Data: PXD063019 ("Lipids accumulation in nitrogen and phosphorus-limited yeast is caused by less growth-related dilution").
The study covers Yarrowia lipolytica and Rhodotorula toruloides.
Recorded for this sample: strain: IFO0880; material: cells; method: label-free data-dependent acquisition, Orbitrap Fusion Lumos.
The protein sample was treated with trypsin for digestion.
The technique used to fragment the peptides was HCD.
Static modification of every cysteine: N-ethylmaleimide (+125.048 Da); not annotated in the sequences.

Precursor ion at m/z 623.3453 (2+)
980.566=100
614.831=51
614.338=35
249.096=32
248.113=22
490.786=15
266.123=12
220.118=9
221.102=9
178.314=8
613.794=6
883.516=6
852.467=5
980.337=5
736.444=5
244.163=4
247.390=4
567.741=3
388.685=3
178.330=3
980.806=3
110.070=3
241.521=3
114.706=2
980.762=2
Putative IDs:
1. QHPFARPPAPK: 90%
PTMs: none; Molecular formula: C58H88N18O13; Monoisotopic mass: 1244.6778 Da; Precursor error: -1.4 ppm; Bond coverage: 4 of 10; Stretches of unproven order: Q1-H2, A5-A9, P10-K11
Peaks accounted for: 110.070 (immonium H), 244.163 (y2), 248.113 (b2-H2O), 249.096 (b2-NH3), 266.123 (b2), 490.786 (y9++), 614.338 (prec-H2O++), 614.831 (prec-NH3++), 736.444 (y7), 883.516 (y8), 980.566 (y9)